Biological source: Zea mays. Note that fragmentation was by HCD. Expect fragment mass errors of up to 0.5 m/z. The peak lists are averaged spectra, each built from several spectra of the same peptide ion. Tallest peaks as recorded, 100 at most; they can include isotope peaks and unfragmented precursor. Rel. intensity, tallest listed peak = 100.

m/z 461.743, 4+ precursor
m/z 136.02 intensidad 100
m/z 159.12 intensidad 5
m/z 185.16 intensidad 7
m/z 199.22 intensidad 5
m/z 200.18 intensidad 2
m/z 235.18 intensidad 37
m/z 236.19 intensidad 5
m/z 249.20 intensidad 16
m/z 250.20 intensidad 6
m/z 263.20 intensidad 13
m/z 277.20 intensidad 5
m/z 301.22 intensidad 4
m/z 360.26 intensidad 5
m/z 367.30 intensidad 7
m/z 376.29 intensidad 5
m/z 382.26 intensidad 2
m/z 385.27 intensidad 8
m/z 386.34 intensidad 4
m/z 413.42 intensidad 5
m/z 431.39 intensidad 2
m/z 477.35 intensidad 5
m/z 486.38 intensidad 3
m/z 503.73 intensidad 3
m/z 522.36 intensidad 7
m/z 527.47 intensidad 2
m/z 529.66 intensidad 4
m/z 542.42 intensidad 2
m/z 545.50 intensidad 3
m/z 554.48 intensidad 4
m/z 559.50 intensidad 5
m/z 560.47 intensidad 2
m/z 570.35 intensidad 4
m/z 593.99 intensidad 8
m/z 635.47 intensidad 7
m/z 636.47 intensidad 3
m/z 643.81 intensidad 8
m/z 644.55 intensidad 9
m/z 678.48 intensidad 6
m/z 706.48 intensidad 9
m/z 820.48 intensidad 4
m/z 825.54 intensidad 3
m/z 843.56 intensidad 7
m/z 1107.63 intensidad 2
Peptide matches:
  YVLYTPTYHAIHHTK [0.99]
Modifications: none; Formula: C88H126N22O22; Theoretical neutral mass: 1842.9417 Da; Bonds covered: 8 of 14; Order taken from the database: Y1-V2, Y4-P6, T7-Y8, H13-K15
Interpreted peaks:
ion	m/z
y3	385.27
y4	522.36
y5	635.47
y6	706.48
y7	843.56
y9	1107.63
y9^2+	554.48
b2	263.20
b3	376.29
y3-18	367.30
y7-18	825.54
y11-18^2+	644.55
b7-18	820.48
a2	235.18
immonium Y	136.02
y5 isotope	636.47